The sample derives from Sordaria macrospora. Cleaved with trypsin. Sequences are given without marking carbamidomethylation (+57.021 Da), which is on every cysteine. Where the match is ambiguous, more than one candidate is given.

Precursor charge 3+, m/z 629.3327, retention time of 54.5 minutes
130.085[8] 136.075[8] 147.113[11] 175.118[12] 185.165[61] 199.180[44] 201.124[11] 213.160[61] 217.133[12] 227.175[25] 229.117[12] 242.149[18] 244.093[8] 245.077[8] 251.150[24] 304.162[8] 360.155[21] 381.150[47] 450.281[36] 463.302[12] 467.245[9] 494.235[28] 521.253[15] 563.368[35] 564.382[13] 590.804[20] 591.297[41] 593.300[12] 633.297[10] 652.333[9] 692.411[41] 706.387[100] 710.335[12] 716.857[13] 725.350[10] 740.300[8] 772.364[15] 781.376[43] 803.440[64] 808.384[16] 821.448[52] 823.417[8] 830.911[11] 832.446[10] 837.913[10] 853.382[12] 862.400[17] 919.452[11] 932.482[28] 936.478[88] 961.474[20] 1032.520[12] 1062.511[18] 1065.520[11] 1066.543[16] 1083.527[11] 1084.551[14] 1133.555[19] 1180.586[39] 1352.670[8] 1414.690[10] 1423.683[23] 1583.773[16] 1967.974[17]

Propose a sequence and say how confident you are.
1) IVLHGADPFDEEIFRK [very high, 99%]

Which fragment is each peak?
706.387: b7, 936.478: y7, 803.440: b8, 213.160: b2, 185.165: a2, 821.448: y6, 381.150: internal-HGAD, 692.411: y5, 450.281: y3, 563.368: y4, 251.150: internal-LH, 1423.683: y12, 360.155: internal-DPF, 590.804: y9²⁺, 1583.773: b14, 772.364: y13-NH3²⁺, 463.302: b4, 217.133: y3-NH3²⁺, 147.113: y1, 919.452: y7-NH3, 245.077: internal-DE, 130.085: y1-NH3, 244.093: internal-GAD

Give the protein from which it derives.
Fructose-bisphosphate aldolase (SMACR_07347, A0A8S8ZM75), residues 214 to 229.

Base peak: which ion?
It is b7 at m/z 706.387: the first 7 residues (IVLHGAD), charge 1+.